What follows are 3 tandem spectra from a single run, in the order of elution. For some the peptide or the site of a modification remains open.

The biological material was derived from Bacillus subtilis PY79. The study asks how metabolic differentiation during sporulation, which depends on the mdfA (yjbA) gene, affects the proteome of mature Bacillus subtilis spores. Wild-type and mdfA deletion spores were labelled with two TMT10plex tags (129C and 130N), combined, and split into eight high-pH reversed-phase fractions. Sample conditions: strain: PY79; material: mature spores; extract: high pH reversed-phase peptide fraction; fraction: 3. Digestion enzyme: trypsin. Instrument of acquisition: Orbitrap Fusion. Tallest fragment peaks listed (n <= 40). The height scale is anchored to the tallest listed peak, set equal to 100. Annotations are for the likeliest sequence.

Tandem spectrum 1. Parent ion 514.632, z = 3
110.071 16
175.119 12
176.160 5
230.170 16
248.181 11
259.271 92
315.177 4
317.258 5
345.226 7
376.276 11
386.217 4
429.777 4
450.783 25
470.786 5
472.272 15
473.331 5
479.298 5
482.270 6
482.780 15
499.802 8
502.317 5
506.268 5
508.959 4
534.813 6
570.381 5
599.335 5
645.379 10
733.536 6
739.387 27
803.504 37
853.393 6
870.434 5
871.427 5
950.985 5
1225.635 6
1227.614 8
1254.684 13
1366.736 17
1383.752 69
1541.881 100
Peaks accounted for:
- imm(H), 110.071
- y1, 175.119
- whole tag, 230.170
- y3, 345.226
- b4^2+, 470.786
- parent-17^3+, 508.959
- b5^2+, 534.813
- b6^2+, 599.335
- y6, 739.387
- b3, 803.504
- b7, 1254.684
- parent, 1541.881
Call: [+229.1629]-TK[+229.1629]DHQEGIR, probability 0.85; or something unlisted, probability 0.15
Mods: a TMT 6/10/11-plex tag on the N-terminus and a TMT 6/10/11-plex tag on K2
Formula: C60[13C]8H114N18[15N]2O20
Explained intensity: 40%

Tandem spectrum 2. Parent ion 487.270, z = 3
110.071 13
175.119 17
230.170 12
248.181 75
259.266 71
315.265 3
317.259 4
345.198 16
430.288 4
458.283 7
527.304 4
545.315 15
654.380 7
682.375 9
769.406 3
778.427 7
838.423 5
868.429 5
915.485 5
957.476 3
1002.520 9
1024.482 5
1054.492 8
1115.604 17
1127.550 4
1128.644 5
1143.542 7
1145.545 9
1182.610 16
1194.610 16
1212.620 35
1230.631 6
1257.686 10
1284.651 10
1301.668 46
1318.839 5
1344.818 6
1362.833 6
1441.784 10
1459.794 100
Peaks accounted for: none
Call: none found

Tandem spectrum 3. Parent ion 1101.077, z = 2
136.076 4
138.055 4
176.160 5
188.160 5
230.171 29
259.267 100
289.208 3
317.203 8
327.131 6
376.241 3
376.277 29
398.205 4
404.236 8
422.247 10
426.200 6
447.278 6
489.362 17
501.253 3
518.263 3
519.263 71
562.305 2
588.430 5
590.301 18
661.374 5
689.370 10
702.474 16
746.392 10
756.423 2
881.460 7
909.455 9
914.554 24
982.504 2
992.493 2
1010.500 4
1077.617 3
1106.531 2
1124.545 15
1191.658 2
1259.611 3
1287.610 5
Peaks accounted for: none
Call: no confident match